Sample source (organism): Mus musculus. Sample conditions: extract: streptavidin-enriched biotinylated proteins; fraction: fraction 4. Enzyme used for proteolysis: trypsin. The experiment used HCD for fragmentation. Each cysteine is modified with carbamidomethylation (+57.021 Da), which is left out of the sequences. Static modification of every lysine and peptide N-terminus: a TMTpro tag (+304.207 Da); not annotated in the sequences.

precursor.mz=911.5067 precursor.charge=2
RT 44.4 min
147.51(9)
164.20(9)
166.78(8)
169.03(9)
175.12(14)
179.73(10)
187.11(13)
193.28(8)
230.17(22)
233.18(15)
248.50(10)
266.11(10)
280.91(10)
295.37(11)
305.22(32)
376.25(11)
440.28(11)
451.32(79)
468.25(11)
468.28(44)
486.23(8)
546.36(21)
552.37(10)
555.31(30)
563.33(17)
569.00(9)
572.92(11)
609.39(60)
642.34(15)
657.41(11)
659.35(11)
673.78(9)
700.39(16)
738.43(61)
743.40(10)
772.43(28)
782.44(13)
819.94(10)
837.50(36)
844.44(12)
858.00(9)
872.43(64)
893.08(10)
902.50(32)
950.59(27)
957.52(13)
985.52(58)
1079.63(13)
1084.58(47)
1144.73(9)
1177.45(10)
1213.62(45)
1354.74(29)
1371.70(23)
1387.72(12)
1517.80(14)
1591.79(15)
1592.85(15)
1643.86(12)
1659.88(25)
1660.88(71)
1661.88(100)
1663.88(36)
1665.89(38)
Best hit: YSSTEIVEGTK
Assignment confidence: high, 99%
Elemental formula: C68[13C]14H134N14[15N]4O27; Error: -1.6 ppm; Cleavages seen: 10 of 10; Protein: Type II inositol 3,4-bisphosphate 4-phosphatase (Inpp4b, Q6P1Y8); Protein's organism: Mus musculus; Stretches of unproven order: none
Peak labels: intact tag (305.22), a1 (440.28), y1 (451.32), b1 (468.28), y2 (552.37), b2 (555.31), y3 (609.39), b3 (642.34), y4 (738.43), b4 (743.40), y5 (837.50), a5 (844.44), b5 (872.43), precursor-H2O^2 (902.50), y6 (950.59), a6 (957.52), b6 (985.52), y7 (1079.63), b7 (1084.58), b8 (1213.62), y10 (1354.74), b10 (1371.70)